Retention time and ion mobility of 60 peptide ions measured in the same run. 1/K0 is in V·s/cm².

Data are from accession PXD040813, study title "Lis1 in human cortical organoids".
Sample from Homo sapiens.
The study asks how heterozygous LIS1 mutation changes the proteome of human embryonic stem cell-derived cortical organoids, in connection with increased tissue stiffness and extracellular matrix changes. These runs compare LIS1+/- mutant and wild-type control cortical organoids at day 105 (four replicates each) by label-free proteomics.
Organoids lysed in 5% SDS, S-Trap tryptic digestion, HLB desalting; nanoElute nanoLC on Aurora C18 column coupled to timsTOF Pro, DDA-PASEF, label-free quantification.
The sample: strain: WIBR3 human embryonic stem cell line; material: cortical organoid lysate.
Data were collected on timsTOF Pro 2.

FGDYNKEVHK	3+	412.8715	8.8	0.688
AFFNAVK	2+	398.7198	30.9	0.715
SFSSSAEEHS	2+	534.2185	8.2	0.821
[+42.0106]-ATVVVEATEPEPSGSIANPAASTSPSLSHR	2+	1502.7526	60.7	1.392
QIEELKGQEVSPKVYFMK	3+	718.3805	46.8	0.958
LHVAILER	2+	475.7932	33.3	0.793
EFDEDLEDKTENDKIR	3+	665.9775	30.7	0.875
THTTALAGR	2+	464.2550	3.7	0.790
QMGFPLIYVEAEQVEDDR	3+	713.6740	79.2	0.941
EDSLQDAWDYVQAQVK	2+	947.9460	75.3	1.093
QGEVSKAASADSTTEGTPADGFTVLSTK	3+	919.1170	46.2	0.959
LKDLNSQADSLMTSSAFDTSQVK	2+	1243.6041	54.5	1.271
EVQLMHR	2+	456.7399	11.1	0.787
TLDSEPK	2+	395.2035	4.4	0.721
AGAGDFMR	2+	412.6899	19.4	0.726
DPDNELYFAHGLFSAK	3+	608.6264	64.2	0.868
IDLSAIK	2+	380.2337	37.0	0.706
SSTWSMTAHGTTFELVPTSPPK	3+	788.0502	59.0	0.886
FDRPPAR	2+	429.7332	6.3	0.768
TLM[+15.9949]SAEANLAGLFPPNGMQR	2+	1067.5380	68.4	1.163
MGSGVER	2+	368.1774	3.2	0.691
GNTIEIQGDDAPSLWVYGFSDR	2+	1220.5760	76.7	1.216
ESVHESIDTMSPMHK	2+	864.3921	26.3	1.070
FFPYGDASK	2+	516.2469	35.0	0.825
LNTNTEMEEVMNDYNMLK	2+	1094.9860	70.2	1.157
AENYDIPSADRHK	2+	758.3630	12.3	0.967
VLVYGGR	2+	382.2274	17.3	0.711
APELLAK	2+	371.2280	18.6	0.707
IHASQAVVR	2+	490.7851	7.7	0.810
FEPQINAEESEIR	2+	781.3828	42.7	0.988
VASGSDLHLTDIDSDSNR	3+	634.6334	36.3	0.838
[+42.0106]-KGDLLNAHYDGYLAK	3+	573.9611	42.9	0.827
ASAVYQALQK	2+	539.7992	24.1	0.836
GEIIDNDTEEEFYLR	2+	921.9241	57.7	1.066
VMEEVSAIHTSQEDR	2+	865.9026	25.6	1.067
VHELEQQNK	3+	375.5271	2.6	0.643
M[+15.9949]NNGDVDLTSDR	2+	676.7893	17.0	0.896
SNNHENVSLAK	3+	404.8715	6.2	0.710
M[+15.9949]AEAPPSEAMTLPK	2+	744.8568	37.8	0.989
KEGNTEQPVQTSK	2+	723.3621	4.0	0.930
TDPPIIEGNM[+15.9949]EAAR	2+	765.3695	29.5	0.976
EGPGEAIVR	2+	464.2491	17.7	0.772
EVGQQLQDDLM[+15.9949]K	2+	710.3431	34.1	0.945
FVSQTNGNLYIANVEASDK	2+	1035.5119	49.8	1.139
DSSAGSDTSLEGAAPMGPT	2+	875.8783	48.3	1.026
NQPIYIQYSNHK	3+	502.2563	24.4	0.763
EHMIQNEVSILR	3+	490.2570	42.5	0.754
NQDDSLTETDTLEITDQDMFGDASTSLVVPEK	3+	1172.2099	81.9	1.071
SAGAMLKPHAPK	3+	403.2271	10.2	0.733
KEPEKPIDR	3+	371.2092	3.4	0.713
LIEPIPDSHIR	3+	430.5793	37.4	0.718
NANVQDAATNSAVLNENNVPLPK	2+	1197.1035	52.8	1.199
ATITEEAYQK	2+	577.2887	16.9	0.851
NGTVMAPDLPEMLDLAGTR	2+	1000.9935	79.4	1.116
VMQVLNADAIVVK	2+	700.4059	56.6	0.962
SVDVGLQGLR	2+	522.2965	40.7	0.809
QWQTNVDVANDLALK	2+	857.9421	58.1	1.047
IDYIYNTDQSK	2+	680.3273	32.3	0.953
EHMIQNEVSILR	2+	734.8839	42.5	0.968
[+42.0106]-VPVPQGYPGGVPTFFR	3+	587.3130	39.6	0.849